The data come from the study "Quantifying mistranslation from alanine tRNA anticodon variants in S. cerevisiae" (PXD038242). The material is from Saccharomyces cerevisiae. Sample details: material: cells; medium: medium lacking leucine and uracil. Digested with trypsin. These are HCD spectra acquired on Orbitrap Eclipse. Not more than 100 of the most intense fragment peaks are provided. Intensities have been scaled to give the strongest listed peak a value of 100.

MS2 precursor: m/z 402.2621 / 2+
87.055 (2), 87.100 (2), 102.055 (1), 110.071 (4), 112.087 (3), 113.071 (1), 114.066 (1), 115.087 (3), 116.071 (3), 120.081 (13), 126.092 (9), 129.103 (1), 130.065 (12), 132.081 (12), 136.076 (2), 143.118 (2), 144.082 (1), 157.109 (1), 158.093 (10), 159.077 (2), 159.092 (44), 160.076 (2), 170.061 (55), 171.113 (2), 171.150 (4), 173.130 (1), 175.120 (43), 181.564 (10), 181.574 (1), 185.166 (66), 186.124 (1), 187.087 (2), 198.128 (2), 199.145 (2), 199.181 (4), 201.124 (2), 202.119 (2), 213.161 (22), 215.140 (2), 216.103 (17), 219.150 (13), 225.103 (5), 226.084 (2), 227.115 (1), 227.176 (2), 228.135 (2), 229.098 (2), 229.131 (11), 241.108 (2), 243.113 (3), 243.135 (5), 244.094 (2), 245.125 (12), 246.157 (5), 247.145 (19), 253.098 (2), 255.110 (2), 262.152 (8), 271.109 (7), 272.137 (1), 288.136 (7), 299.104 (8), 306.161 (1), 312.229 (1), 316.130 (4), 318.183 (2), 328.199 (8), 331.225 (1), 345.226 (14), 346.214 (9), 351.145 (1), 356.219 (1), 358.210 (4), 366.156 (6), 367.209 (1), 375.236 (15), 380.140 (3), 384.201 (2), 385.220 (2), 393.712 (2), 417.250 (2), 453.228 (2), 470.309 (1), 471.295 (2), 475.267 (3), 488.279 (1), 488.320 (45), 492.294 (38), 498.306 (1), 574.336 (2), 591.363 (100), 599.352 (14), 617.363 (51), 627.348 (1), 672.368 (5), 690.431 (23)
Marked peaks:
175.120  y1
246.157  y2
345.226  y3
492.294  y4
591.363  y5
690.431  y6
213.161  b2
312.229  b3
157.109  y1-H2O
158.093  y1-NH3
229.131  y2-NH3
328.199  y3-NH3
475.267  y4-NH3
574.336  y5-NH3
185.166  a2
143.118  int VA-CO
171.113  int VA
171.150  int VV-CO
199.145  int VV
219.150  int VF-CO
247.145  int VF
318.183  int FVA
346.214  int VVF
417.250  int VFVA
112.087  imm. R-NH3
120.081  imm. F
Ranking:
  IVVFVAR - 0.99
PTMs: none
Calculated mass: 802.5065 Da
Precursor mass error: +3.9 ppm
Bonds covered: 6 of 6
Protein's organism: Saccharomyces cerevisiae